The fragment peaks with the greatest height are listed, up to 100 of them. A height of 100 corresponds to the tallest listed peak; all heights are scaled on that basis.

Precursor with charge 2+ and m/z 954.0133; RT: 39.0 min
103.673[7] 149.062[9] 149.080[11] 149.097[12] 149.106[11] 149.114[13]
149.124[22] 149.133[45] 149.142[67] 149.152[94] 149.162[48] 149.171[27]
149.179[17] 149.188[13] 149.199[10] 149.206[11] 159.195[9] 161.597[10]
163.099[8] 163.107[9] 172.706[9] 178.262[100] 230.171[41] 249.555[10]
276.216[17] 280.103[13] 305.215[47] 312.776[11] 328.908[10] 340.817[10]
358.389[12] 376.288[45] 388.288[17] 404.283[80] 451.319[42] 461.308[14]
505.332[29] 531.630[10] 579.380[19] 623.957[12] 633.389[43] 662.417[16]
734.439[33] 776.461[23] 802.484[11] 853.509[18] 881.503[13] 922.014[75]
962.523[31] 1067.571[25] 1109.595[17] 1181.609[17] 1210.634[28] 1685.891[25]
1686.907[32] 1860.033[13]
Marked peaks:
  305.215 whole tag
  376.288 a1
  404.283 b1
  451.319 y1
  505.332 b2
  579.380 y2
  633.389 b3
  662.417 y3-CH4SO
  734.439 b4
  776.461 y4-CH4SO
  853.509 a5
  881.503 b5
  922.014 prec-CH4SO++
  962.523 y6-CH4SO
  1067.571 b7
  1109.595 y7-CH4SO
  1181.609 b8
  1210.634 y8-CH4SO
Leading candidate: (tmtpro)-VTQTFGENM(ox)QK(tmtpro)
Conf.: high, 99%
Elemental formula: C70[13C]14H137N17[15N]4O26S
Calculated mass: 1906.0115 Da
Precursor mass error: +0.3 ppm
Matched intensity: 42%
Bond coverage: 9 of 10
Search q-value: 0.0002
Measured neutral mass: 1906.012 Da
Order taken from the database: G6-E7

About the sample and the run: The sample was taken from Mus musculus. Conditions of this sample: material: heart. Protease for the digest: trypsin. The mass spectrometer used was Orbitrap Fusion Lumos, with HCD as the fragmentation method.